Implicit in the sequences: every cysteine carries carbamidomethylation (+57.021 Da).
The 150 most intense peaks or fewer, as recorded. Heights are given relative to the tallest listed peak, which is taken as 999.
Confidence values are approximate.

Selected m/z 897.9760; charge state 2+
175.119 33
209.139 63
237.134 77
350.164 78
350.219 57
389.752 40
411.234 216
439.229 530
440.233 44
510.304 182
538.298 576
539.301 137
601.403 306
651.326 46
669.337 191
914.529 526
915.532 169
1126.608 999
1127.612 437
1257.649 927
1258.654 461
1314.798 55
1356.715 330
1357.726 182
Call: TSIHVMPDTPDILLSR
Est. probability: 90%
Modified residues: none; Formula: C78H131N21O25S; Theoretical neutral mass: 1793.9346 Da; Precursor mass error: +1.6 ppm; Share of listed intensity explained: 97%; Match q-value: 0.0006; Protein: Nebulin (Neb, A0A571BF58); Order taken from the database: T1-H4, P7-D8, T9-D11, I12-S15
Fragment assignments: y1 +R 175.119; y5 601.403; y8 +TPD 914.529; y10 +PD 1126.608; y11 +M 1257.649; y12 +V 1356.715; b4 439.229; b5 +V 538.298; b6 +M 669.337; b6-18 651.326; a4 411.234; a5 510.304; HV-28 internal 209.139; HV internal 237.134; IHV internal 350.219; b4 13C 440.233; b5 13C 539.301; y8 13C 915.532; y10 13C 1127.612; y11 13C 1258.654; y12 13C 1357.726

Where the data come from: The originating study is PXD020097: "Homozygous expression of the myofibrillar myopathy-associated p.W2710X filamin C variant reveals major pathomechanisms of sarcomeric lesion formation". Sample from Mus musculus. Conditions of this sample: material: soleus muscle fiber sarcoplasm, laser-microdissected; extract: tryptic digest. Enzymatic digestion was performed using trypsin. Note that the instrument was Q Exactive.